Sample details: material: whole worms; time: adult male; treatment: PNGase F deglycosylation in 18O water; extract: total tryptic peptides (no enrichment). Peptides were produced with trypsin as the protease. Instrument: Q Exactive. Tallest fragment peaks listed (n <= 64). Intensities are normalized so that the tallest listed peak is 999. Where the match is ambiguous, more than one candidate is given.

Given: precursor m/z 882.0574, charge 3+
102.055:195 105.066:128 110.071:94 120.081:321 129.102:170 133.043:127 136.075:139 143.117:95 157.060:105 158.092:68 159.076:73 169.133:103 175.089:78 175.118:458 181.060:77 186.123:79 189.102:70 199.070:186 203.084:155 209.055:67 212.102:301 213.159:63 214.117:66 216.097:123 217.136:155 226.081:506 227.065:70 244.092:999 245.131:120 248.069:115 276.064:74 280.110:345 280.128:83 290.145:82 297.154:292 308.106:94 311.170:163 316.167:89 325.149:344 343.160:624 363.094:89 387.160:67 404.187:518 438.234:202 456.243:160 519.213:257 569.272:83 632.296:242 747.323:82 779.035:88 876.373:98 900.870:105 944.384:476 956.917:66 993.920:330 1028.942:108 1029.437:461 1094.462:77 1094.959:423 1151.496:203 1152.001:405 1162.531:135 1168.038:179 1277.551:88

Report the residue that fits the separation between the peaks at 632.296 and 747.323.
Taking the difference yields 115.027, in agreement with aspartate (D), residue mass 115.027.

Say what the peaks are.
y1 +R 175.12; y2 +D 290.15; y3 +N 404.19; y4 +N[+0.9840] 519.21; y5 +I 632.30; y6 +D 747.32; y7 +E 876.37; y10 +ASK 1162.53; y11 +D 1277.55; y15^2 900.87; y16^2 +S 944.38; y17^2 +V 993.92; y18^2 +A 1029.44; y19^2 +M 1094.96; y20^2 +L 1151.50; b2 +EN 244.09; b3 +V 343.16; b4 +L 456.24; y1-17 158.09; y3-17 387.16; b2-18 226.08; b2-17 227.07; b3-18 325.15; b4-18 438.23; b5-18 569.27; a1 102.06; a2 216.10; AS internal 159.08; MA-28 internal 175.09; NV-28 internal 186.12; MA internal 203.08; VL internal 213.16; NV internal 214.12; LM-28 internal 217.14; LM internal 245.13; SC[+57.0215] internal 248.07; C[+57.0215]D internal 276.06; LMA internal 316.17; SC[+57.0215]D internal 363.09; imm F 120.08; imm C(cam) 133.04; y20^2+i 1152.00

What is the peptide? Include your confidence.
ENVLMAVSC[+57.0215]DTFDASKEDIN[+0.9840]NDR
How sure: 98%